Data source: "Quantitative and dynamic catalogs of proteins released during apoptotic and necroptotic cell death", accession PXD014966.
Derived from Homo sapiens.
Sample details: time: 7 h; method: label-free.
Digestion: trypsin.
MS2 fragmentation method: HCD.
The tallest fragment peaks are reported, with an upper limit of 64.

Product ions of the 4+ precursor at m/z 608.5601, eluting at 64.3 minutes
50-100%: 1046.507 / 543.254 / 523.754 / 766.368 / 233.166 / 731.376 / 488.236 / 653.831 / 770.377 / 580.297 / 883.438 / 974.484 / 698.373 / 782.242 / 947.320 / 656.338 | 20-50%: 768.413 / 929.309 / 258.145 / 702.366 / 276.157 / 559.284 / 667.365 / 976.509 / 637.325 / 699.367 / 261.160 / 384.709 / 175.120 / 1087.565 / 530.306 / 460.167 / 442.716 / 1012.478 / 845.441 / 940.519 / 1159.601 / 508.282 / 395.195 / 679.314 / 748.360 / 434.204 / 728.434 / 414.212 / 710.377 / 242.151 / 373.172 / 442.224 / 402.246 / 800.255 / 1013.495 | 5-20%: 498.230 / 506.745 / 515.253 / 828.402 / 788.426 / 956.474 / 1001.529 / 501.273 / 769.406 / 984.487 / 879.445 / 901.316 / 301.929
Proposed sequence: RQEELNNQLFLYDTHQNLR (99%)
Modified residues: none
Elemental formula: C105H163N33O34
Error: +3.0 ppm
Share of listed intensity explained: 49%
Bonds covered: 15 of 18
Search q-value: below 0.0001
Measured neutral mass: 2430.211 Da
Assignments: 175.120 [y1]; 233.166 [LF-CO internal]; 242.151 [QL internal]; 261.160 [LF internal]; 384.709 [y6++]; 402.246 [y3]; 414.212 [b3]; 434.204 [b7-NH3++]; 442.224 [y7++]; 442.716 [b7++]; 498.230 [b8-NH3++]; 506.745 [b8++]; 523.754 [y8++]; 530.306 [y4]; 543.254 [b4]; 580.297 [y9++]; 653.831 [y10++]; 656.338 [b5]; 667.365 [y5]; 710.377 [y11++]; 768.413 [y6]; 770.377 [b6]; 879.445 [y14-H2O++]; 883.438 [y7]; 984.487 [a8]; 1012.478 [b8]; 1046.507 [y8]; 1159.601 [y9]
Probable second peptide in the scan: KIEFPLPDEK, charge 2, m/z 608.34; its peaks: 276.157 [y2]; 488.236 [y4]; 698.373 [y6]; 728.434 [b6]; 845.441 [y7]; 940.519 [b8]; 974.484 [y8]; 1087.565 [y9]